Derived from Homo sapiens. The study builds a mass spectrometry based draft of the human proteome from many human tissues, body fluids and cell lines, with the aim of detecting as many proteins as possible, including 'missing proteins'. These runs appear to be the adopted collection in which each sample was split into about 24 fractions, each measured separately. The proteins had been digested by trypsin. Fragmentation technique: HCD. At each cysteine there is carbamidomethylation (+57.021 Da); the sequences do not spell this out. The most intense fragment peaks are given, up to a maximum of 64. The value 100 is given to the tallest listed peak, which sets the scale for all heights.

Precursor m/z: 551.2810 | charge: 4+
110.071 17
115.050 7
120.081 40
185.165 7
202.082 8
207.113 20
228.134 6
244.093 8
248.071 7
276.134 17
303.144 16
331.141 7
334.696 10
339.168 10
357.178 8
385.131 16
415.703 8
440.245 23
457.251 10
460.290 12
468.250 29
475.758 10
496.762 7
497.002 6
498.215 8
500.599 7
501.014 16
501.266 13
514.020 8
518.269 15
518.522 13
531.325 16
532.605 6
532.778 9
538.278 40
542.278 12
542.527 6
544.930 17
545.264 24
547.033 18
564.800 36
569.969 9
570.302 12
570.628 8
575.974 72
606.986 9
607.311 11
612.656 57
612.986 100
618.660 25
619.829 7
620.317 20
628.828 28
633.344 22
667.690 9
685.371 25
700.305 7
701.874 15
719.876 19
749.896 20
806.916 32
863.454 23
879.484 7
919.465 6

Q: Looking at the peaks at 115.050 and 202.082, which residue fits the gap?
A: The interval measures 87.032 and matches serine (S), residue mass 87.032.

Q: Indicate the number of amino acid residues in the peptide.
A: Number of residues: 20.

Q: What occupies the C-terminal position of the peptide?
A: Arginine (R).

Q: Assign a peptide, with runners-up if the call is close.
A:
* GGSFQLNELQGLKSCHTGLR - secure

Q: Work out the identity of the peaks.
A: {"Imm-H": 110.071, "b2": 115.050, "Imm-F": 120.081, "b3": 202.082, "int. LN": 228.134, "int. NE": 244.093, "int. SC": 248.071, "int. FQ": 276.134, "b4-H2O": 331.141, "int. LNE-H2O": 339.168, "int. LNE": 357.178, "int. SCH": 385.131, "y7(2+)": 415.703, "y12(3+)": 457.251, "y17(4+)": 501.014, "y17(4+) iso1": 501.266, "y14(3+)": 538.278, "y10(2+)": 564.800, "y15(3+)": 575.974, "y16(3+)": 618.660, "y11-H2O(2+)": 619.829, "y11-NH3(2+)": 620.317, "y11(2+)": 628.828, "y12(2+)": 685.371, "y13(2+)": 749.896, "y14(2+)": 806.916, "y15(2+)": 863.454}